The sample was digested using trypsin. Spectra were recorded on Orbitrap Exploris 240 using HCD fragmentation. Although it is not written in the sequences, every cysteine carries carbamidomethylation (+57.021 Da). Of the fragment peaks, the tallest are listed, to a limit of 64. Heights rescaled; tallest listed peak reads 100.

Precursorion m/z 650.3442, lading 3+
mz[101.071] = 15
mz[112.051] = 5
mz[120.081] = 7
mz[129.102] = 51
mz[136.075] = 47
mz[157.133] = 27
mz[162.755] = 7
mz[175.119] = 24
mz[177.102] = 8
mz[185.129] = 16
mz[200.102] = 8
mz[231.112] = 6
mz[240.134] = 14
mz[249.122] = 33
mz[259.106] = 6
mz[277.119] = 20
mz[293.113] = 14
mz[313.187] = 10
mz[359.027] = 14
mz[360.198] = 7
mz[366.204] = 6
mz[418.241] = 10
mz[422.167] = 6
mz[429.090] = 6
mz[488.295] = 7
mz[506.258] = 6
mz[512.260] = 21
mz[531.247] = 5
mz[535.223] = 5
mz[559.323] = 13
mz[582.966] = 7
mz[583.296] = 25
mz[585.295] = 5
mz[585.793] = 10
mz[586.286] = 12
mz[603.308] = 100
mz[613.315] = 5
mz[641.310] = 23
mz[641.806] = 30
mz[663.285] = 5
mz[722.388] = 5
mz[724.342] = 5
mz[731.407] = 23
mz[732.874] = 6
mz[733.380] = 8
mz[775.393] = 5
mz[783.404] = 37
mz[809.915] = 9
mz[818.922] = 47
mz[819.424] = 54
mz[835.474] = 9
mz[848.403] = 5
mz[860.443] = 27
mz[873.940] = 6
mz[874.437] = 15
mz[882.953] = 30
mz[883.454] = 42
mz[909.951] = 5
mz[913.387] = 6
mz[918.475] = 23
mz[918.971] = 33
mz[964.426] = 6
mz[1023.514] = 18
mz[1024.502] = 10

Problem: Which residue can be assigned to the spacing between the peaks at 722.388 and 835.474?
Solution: The match is leucine or isoleucine (L/I): gap 113.086, residue mass 113.084.

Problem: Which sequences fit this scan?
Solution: LAQATQERTDLYAKQGR
Chance of being right: 0.99

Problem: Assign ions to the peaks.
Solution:
175.12: y(1)
360.20: y(3)
488.30: y(4)
559.32: y(5)
722.39: y(6)
835.47: y(7)
418.24: y(7)++
732.87: y(12)++
783.40: y(13)++
818.92: y(14)++
882.95: y(15)++
918.48: y(16)++
185.13: b(2)
313.19: b(3)
809.92: y(14)-H2O++
873.94: y(15)-H2O++
874.44: y(15)-NH3++
909.95: y(16)-NH3++
157.13: a(2)
101.07: imm(Q)
136.08: imm(Y)
733.38: y(12)++ isotope
819.42: y(14)++ isotope
883.45: y(15)++ isotope
918.97: y(16)++ isotope

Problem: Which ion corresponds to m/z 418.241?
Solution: At m/z 418.241: y(7)++, corresponding to the last 7 residues (LYAKQGR), charge 2+.

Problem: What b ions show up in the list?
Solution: b2 and b3.

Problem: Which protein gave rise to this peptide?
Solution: Structural maintenance of chromosomes protein 3 (SMC3, Q9UQE7), residues 365 to 381.